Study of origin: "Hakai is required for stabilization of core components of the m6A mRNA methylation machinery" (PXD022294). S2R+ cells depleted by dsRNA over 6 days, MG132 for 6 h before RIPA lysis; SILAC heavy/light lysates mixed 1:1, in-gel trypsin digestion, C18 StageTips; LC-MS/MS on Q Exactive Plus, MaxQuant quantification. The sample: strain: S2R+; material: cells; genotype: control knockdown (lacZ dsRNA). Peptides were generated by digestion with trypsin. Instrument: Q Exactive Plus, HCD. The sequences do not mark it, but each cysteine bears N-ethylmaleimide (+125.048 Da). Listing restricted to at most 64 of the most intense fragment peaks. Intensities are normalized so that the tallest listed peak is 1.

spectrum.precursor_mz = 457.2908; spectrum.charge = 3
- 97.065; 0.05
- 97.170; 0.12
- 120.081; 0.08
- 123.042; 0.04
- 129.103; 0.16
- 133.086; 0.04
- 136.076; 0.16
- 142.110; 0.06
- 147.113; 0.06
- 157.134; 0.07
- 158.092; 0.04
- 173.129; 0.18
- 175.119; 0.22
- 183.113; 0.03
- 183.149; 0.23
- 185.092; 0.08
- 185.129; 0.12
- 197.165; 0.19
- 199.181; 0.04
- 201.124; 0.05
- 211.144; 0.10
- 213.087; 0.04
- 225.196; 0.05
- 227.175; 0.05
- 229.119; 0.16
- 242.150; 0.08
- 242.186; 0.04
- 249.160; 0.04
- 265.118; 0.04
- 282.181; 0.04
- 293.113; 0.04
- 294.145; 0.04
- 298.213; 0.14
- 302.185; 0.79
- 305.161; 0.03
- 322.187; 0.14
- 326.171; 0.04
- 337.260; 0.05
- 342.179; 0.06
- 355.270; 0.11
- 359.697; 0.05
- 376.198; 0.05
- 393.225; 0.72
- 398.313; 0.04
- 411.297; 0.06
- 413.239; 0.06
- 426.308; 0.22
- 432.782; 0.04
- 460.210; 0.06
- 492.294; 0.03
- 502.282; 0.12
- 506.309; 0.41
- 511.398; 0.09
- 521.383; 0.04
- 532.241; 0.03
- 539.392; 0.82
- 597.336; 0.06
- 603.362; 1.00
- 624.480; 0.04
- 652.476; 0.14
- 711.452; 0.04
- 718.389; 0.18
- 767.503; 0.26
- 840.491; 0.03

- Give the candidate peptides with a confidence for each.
  KLLALIDPLAFR
Estimated probability: 99%

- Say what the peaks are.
  immonium F at 120.081; LA-CO internal at 157.134; y1-NH3 at 158.092; y1 at 175.119; PL-CO internal at 183.149; DP-CO internal at 185.092; LA internal at 185.129; LL-CO internal at 199.181; ID-CO internal at 201.124; PL internal at 211.144; DP internal at 213.087; LL internal at 227.175; ID internal at 229.119; b2 at 242.186; PLA internal at 282.181; LLA internal at 298.213; y5++ at 302.185; y2-NH3 at 305.161; y2 at 322.187; IDP internal at 326.171; b3-H2O at 337.260; b3 at 355.270; y6++ at 359.697; y3-NH3 at 376.198; y3 at 393.225; a4 at 398.313; LLAL internal at 411.297; ALID internal at 413.239; b4 at 426.308; b8++ at 432.782; y4 at 506.309; a5 at 511.398; b5-H2O at 521.383; b5 at 539.392; y5 at 603.362; a6 at 624.480; b6 at 652.476; y6 at 718.389; b7 at 767.503

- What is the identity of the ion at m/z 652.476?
  The peak at m/z 652.476 belongs to b6, i.e. the first 6 residues (KLLALI), charge 1+.

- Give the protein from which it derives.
  Putative ATP-dependent RNA helicase BoYb (BoYb, Q9VNP5), residues 978 to 989.

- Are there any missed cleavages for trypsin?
  Count: 1. Location: after K1.